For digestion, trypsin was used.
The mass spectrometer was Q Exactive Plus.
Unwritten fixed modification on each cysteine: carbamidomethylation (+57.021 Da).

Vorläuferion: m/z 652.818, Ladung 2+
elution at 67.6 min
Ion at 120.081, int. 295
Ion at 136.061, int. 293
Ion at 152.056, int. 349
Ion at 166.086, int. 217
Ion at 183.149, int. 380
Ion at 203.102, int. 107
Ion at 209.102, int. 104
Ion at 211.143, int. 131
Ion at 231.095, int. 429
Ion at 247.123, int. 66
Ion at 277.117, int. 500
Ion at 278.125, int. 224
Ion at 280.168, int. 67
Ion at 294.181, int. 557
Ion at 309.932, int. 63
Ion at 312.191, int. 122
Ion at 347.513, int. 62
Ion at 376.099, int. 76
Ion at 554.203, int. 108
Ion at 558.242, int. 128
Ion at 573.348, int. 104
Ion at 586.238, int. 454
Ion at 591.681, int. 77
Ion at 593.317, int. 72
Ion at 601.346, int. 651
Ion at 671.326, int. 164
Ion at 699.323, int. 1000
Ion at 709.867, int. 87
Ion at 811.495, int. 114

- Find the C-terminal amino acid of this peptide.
  Phenylalanine (F)

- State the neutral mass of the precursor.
  1303.621 Da; that is (m/z − 1.00728) times 2.

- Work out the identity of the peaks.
  y1 = 166.086, b2 = 209.102, b3 = 376.099, b5 = 586.238, b6 = 699.323, y2-H2O = 277.117, b3-H3PO4 = 278.125, b6-H3PO4 = 601.346, a5 = 558.242, a6 = 671.326, int. PI-CO = 183.149, int. TE-CO = 203.102, int. PI = 211.143, int. TE = 231.095, int. PIT-H2O = 294.181, int. PIT = 312.191, immonium F = 120.081

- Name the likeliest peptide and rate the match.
  HAS(+79.97)PILPITEF
Confidence: near certain

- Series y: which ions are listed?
  y1.

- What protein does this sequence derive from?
  Lamina-associated polypeptide 2, isoforms beta/gamma (TMPO, P42167), residues 304 to 314.

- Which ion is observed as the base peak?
  The signal at m/z 699.323 is annotated b6: the first 6 residues (HASPIL), charge 1+.

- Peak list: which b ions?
  b2, b3, b5 and b6.